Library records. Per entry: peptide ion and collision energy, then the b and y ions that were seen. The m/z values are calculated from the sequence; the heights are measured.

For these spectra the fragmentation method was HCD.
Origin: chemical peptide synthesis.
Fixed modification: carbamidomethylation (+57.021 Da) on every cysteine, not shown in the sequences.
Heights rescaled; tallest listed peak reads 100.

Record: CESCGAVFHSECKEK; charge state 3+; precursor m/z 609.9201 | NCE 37
147.113 38 y1
276.155 22 y2
290.081 64 b2
377.113 37 b3
404.250 13 y3
459.211 34 y7++
532.745 27 y8++
564.281 39 y4
582.279 22 y9++
594.165 3 b5
617.798 9 y10++
646.309 40 y11++
665.202 5 b6
693.324 17 y5
726.324 18 y12++
769.840 35 y13++
780.356 100 y6
834.361 5 y14++
917.415 75 y7
1064.483 63 y8
1163.551 18 y9
1291.610 17 y11

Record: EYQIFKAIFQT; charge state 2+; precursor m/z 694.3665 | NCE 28
293.113 23 b2
421.172 58 b3
707.409 27 y6
854.477 100 y7
880.456 16 b7
967.561 50 y8
1095.620 19 y9

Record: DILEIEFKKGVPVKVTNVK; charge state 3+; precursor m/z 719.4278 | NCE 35
147.113 26 y1
229.118 100 b2
246.181 8 y2
342.202 33 b3
344.721 5 y6++
360.224 13 y3
442.782 33 y8++
461.272 28 y4
471.245 26 b4
560.340 31 y5
584.329 5 b5
584.874 10 y11++
648.922 8 y12++
688.435 28 y6
722.456 15 y13++
786.977 15 y14++
787.504 18 y7
843.519 23 y15++
884.556 49 y8
899.030 5 b16++
908.041 18 y16++
964.583 21 y17++
983.625 5 y9
1040.646 21 y10
1168.741 13 y11
1272.720 3 b11

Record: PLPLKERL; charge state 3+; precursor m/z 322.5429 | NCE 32
132.102 3 y1
211.144 49 b2
273.174 2 y4++
288.203 17 y2
308.197 7 b3
329.716 7 y5++
378.242 31 y6++
417.246 48 y3
434.784 2 y7++
545.341 100 y4
658.425 69 y5
755.477 19 y6

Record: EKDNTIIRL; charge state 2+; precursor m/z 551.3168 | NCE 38
258.145 3 b2
288.203 28 y2
373.172 6 b3
401.287 34 y3
485.769 3 b8++
486.795 8 y8++
487.215 1 b4
514.371 29 y4
615.419 32 y5
729.462 54 y6
844.489 100 y7
972.584 2 y8